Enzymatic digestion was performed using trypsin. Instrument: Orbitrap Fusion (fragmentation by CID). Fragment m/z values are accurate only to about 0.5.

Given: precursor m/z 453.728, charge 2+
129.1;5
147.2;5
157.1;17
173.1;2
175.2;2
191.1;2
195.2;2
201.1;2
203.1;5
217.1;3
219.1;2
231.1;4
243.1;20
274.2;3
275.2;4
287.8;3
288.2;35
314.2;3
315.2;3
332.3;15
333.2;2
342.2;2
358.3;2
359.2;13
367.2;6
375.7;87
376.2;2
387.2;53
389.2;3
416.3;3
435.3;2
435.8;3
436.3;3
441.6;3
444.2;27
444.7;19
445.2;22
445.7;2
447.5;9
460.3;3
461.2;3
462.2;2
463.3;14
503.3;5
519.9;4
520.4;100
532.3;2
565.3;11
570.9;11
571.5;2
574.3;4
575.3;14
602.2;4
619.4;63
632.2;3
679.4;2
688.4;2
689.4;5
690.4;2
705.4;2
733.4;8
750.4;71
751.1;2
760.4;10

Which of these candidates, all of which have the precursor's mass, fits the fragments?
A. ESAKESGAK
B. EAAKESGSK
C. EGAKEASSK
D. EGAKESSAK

A.

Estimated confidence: 90%
Other candidates: ESGAKESAK, 5%
Marked peaks (top candidate):
129.1 → y1-H2O
147.2 → y1
217.1 → b2
275.2 → y3
288.2 → b3
389.2 → y8++
416.3 → b4
444.7 → p-H2O++
619.4 → y6
632.2 → b6
689.4 → b7
760.4 → b8